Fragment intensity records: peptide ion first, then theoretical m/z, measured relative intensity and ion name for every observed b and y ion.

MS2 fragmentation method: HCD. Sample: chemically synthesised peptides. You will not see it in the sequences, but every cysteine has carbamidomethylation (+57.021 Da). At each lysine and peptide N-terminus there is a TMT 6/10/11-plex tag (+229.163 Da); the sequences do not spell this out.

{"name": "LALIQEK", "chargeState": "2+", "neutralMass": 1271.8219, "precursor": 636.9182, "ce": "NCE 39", "peakList": [[343.254, 1000, "b1"], [376.276, 640, "y1"], [414.291, 980, "b2"], [505.318, 310, "y2"], [527.375, 800, "b3"], [633.377, 470, "y3"], [640.460, 370, "b4"], [746.461, 300, "y4"], [768.518, 140, "b5"], [859.545, 190, "y5"], [897.561, 100, "b6"], [930.582, 300, "y6"]]}

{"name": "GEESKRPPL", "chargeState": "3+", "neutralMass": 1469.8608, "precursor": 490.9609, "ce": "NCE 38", "peakList": [[229.155, 600, "y2"], [326.207, 1000, "y3"], [416.234, 333, "b2"], [463.803, 200, "y6++"], [495.287, 400, "b5++"], [528.324, 200, "y7++"], [545.277, 200, "b3"], [573.338, 267, "b6++"], [592.845, 67, "y8++"], [621.864, 200, "b7++"]]}

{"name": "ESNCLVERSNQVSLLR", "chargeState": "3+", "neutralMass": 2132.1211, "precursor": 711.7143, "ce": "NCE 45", "peakList": [[175.119, 1000, "y1"], [288.203, 80, "y2"], [359.213, 370, "b1"], [401.287, 60, "y3"], [446.245, 140, "b2"], [488.319, 140, "y4"], [536.815, 50, "y9++"], [560.288, 370, "b3"], [587.388, 80, "y5"], [609.311, 60, "b8++"], [650.870, 160, "y11++"], [652.827, 20, "b9++"], [707.412, 50, "y12++"], [709.848, 140, "b10++"], [715.446, 60, "y6"], [720.318, 480, "b4"], [773.878, 210, "b11++"], [787.428, 20, "y13++"], [823.412, 50, "b12++"], [829.489, 80, "y7"], [833.402, 240, "b5"], [866.928, 50, "b13++"], [887.965, 40, "y15++"], [916.521, 200, "y8"], [932.471, 120, "b6"], [980.012, 20, "b15++"], [1061.513, 70, "b7"], [1304.647, 40, "b9"], [1418.690, 10, "b10"]]}

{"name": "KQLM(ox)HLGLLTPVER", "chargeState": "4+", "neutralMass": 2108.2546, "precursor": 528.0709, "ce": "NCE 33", "peakList": [[175.119, 200, "y1"], [250.645, 250, "y4++"], [294.218, 20, "b1++"], [301.169, 70, "y5++"], [304.162, 40, "y2"], [358.247, 70, "b2++"], [371.560, 370, "b5+++"], [403.230, 90, "y3"], [409.255, 170, "b6+++"], [414.789, 170, "b3++"], [428.262, 860, "b7+++"], [465.956, 350, "b8+++"], [488.307, 490, "b4++"], [500.283, 1000, "y4"], [503.651, 80, "b9+++"], [537.334, 30, "b10+++"], [556.836, 960, "b5++"], [601.330, 490, "y5"], [613.378, 80, "b6++"], [641.889, 250, "b7++"], [698.431, 230, "b8++"], [714.414, 370, "y6"], [754.973, 40, "b9++"], [827.499, 110, "y7"], [884.520, 580, "y8"], [975.606, 30, "b4"], [997.604, 50, "y9"]]}

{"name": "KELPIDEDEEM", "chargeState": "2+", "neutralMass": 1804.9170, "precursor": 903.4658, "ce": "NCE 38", "peakList": [[150.058, 150, "y1"], [279.101, 20, "y2"], [520.349, 240, "b5++"], [577.863, 1000, "b6++"], [587.428, 180, "b1"], [642.384, 130, "b7++"], [699.898, 750, "b8++"], [716.471, 370, "b2"], [764.419, 160, "b9++"], [828.940, 40, "b10++"], [829.555, 200, "b3"], [926.608, 30, "b4"], [977.377, 10, "y8"], [1039.692, 30, "b5"], [1154.719, 70, "b6"], [1283.761, 10, "b7"], [1398.788, 30, "b8"]]}

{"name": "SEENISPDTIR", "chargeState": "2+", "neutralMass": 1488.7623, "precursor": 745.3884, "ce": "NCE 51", "peakList": [[175.119, 1000, "y1"], [288.203, 140, "y2"], [317.202, 310, "b1"], [389.251, 470, "y3"], [446.245, 450, "b2"], [504.278, 20, "y4"], [575.287, 610, "b3"], [601.330, 60, "y5"], [689.330, 820, "b4"], [801.446, 20, "y7"], [802.414, 70, "b5"], [889.446, 30, "b6"], [915.489, 10, "y8"]]}

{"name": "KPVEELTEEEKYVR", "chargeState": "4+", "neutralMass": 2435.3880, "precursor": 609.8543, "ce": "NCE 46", "peakList": [[175.119, 920, "y1"], [274.187, 110, "y2"], [294.218, 430, "b1++"], [342.744, 70, "b2++"], [392.278, 250, "b3++"], [397.758, 120, "y4++"], [437.251, 120, "y3"], [456.800, 520, "b4++"], [462.279, 70, "y5++"], [521.321, 1000, "b5++"], [526.801, 120, "y6++"], [577.863, 270, "b6++"], [587.428, 320, "b1"], [591.322, 20, "y7++"], [628.387, 100, "b7++"], [641.846, 80, "y8++"], [667.389, 40, "b11+++"], [692.908, 110, "b8++"], [698.388, 60, "y9++"], [754.766, 20, "b13+++"], [757.429, 100, "b9++"], [762.909, 60, "y10++"], [783.549, 20, "b3"], [794.509, 100, "y4"], [821.951, 50, "b10++"], [827.430, 50, "y11++"], [876.964, 40, "y12++"], [912.592, 60, "b4"], [923.551, 80, "y5"], [925.491, 130, "y13++"], [1041.635, 80, "b5"], [1052.594, 110, "y6"], [1181.636, 90, "y7"], [1282.684, 120, "y8"], [1395.768, 60, "y9"], [1524.811, 40, "y10"], [1653.853, 40, "y11"], [1849.974, 30, "y13"]]}

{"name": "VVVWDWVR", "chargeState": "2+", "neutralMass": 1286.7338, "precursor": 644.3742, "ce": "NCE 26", "peakList": [[175.119, 260, "y1"], [274.187, 20, "y2"], [329.239, 230, "b1"], [428.307, 130, "b2"], [460.267, 1000, "y3"], [527.375, 100, "b3"], [575.294, 20, "y4"], [713.455, 50, "b4"], [761.373, 80, "y5"], [828.482, 990, "b5"], [860.441, 110, "y6"], [959.510, 270, "y7"], [1014.561, 130, "b6"], [1113.629, 170, "b7"]]}

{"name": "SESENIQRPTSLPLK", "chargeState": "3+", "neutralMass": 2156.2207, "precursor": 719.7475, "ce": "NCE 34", "peakList": [[376.276, 375, "y1"], [446.245, 250, "b2"], [586.413, 1000, "y3"], [587.307, 625, "b8++"], [662.319, 250, "b4"], [699.497, 125, "y4"], [748.462, 250, "y11++"], [776.362, 375, "b5"], [786.415, 125, "b12++"], [856.499, 125, "y13++"], [889.446, 250, "b6"], [984.629, 375, "y7"]]}

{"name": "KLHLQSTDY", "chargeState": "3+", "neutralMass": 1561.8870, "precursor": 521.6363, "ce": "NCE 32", "peakList": [[182.081, 380, "y1"], [297.108, 260, "y2"], [350.760, 80, "b2++"], [419.289, 1000, "b3++"], [475.831, 690, "b4++"], [539.860, 760, "b5++"], [583.377, 280, "b6++"], [587.428, 70, "b1"], [633.900, 80, "b7++"], [691.414, 970, "b8++"], [837.571, 60, "b3"]]}

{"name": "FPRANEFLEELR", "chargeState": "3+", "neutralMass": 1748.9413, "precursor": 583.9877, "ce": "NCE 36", "peakList": [[175.119, 520, "y1"], [288.203, 1000, "y2"], [315.700, 110, "b3++"], [377.239, 240, "b1"], [408.240, 50, "b5++"], [417.246, 170, "y3"], [472.761, 220, "b6++"], [546.288, 420, "y4"], [602.837, 260, "b8++"], [659.372, 290, "y5"], [667.359, 630, "b9++"], [687.362, 140, "y11++"], [701.430, 10, "b4"], [731.880, 780, "b10++"], [788.422, 130, "b11++"], [806.441, 240, "y6"], [935.483, 80, "y7"], [944.515, 30, "b6"], [1049.526, 60, "y8"], [1091.583, 30, "b7"], [1120.563, 90, "y9"], [1204.668, 20, "b8"], [1333.710, 30, "b9"], [1462.753, 20, "b10"]]}